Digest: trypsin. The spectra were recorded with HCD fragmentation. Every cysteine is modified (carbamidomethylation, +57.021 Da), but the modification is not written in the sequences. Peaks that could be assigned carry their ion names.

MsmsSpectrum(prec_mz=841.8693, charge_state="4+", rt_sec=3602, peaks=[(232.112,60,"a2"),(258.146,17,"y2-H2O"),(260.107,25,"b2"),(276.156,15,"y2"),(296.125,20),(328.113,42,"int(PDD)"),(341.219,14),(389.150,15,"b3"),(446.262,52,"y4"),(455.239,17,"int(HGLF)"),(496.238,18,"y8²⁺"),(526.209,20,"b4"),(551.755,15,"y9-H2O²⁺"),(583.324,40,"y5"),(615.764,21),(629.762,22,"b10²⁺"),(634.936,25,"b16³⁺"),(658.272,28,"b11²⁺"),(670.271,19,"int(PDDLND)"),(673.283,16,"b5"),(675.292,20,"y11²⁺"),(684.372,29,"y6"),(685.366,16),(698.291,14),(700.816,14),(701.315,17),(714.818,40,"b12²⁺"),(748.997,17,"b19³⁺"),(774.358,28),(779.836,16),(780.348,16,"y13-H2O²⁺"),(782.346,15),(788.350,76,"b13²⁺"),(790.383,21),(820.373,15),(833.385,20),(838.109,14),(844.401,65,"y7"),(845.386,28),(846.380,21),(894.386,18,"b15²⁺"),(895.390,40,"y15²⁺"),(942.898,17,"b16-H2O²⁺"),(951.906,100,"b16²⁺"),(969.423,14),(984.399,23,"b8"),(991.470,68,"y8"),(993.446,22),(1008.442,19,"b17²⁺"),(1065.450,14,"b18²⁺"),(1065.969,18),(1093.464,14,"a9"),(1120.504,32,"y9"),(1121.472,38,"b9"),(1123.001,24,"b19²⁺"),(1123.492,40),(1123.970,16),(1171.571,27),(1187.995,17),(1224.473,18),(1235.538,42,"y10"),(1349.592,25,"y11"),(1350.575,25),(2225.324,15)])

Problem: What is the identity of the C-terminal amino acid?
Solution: Lysine, i.e. K.

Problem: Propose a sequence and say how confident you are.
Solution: CVEHFSSHHHGLFPDDLNDEFCTHGLEK (99%)

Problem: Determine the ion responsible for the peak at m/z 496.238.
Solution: The annotation at m/z 496.238 is y8²⁺, which stands for the last 8 residues (FCTHGLEK), charge 2+.

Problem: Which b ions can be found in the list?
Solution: b2, b3, b4, b5, b8, b9, b10, b11, b12, b13, b15, b16, b17, b18 and b19.

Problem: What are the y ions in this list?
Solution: y2, y4, y5, y6, y7, y8, y9, y10, y11 and y15.

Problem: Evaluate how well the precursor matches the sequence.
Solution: The m/z should be 841.8688 in theory, so the error is +0.6 ppm.